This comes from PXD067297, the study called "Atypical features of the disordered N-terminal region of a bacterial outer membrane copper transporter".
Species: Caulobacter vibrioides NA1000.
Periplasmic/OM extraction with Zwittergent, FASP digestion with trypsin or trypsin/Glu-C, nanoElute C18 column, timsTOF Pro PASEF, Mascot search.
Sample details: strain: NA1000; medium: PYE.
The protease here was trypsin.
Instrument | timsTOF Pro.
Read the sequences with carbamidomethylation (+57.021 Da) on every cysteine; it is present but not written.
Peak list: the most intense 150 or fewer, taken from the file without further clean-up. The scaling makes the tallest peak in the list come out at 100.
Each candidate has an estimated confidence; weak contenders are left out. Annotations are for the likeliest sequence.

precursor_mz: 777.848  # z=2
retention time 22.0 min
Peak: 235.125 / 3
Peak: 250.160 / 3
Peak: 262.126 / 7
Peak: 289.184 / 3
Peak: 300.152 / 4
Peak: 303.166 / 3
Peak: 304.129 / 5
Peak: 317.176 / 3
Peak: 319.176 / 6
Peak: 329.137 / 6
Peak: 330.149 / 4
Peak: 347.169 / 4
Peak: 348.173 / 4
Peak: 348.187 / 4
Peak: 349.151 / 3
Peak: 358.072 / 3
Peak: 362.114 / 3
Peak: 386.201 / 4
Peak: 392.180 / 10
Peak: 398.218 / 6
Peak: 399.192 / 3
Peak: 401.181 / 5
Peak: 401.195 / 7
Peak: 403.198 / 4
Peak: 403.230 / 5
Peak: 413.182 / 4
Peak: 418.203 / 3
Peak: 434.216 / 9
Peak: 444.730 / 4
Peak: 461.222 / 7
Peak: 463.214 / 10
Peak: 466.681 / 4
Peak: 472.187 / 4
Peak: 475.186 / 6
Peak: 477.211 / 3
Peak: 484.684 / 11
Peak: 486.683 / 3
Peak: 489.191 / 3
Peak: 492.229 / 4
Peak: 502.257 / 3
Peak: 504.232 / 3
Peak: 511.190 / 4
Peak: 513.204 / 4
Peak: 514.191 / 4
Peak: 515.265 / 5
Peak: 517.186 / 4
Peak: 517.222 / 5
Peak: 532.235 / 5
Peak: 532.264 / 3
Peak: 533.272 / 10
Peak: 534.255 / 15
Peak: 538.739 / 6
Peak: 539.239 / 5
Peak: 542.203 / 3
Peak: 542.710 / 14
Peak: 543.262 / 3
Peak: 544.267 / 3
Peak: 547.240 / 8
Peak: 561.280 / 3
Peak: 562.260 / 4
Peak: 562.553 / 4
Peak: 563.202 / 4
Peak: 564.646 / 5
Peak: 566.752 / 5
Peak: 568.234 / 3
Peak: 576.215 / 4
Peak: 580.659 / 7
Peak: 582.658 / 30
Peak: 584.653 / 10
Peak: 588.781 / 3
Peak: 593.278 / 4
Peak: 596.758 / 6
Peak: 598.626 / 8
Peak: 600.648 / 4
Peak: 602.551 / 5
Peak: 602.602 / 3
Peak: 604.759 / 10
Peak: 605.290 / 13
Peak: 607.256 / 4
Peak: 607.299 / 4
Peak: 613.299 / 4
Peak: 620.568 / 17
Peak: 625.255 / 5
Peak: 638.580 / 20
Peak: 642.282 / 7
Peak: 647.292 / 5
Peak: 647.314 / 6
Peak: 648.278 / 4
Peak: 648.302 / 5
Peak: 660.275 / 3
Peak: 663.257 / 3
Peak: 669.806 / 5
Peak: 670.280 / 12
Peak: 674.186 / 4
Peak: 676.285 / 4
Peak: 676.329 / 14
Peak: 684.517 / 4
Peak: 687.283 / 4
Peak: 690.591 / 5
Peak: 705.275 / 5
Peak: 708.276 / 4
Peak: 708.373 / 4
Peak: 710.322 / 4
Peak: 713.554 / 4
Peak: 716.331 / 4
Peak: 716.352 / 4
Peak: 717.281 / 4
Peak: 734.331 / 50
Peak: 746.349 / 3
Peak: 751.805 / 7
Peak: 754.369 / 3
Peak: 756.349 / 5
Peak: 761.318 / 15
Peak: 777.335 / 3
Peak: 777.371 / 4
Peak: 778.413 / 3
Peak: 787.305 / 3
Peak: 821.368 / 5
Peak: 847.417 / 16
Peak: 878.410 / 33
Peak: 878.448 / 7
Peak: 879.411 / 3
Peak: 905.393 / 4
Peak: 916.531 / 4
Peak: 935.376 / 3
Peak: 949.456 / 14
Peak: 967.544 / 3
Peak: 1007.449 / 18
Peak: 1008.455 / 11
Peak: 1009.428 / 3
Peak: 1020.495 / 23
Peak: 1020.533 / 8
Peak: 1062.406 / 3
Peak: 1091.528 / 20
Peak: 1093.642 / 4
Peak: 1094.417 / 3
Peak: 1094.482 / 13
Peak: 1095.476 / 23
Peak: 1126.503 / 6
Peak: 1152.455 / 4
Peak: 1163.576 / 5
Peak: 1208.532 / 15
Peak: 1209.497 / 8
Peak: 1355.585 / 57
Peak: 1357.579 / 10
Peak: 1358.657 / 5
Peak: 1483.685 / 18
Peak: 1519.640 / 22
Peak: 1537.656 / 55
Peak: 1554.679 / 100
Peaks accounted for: 289.184 y3, 403.230 y4, 532.264 y5, 647.292 y6, 734.331 y7, 847.417 y8, 1007.449 y9, 504.232 y9^2, 1094.482 y10, 1208.532 y11, 604.759 y11^2, 1355.585 y12, 347.169 b3, 461.222 b4, 708.276 b6, 821.368 b7, 1152.455 b10, 386.201 y4-NH3, 716.331 y7-H2O, 538.739 y10-H2O^2, 330.149 b3-NH3, 319.176 a3, 1554.679 p, 349.151 int FNS, 362.114 int NSC, 477.211 int QFNS, 539.239 y10-H2O^2 isotope, 1008.455 y9 isotope
Ranking:
- AQFNSCLSDENAAK | 0.99
Calculated monoisotopic mass: 1553.6780 Da | Share of listed intensity explained: 30% | Cleavages seen: 10 of 13 | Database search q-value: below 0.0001 | From protein: Thiol:disulfide interchange protein dsbA (CCNA_00379, A0A0H3C562) | Position in protein: 142-155 | Termini: one end was not made by the enzyme | Order not fixed by the main ion series: A1-Q2, A12-K14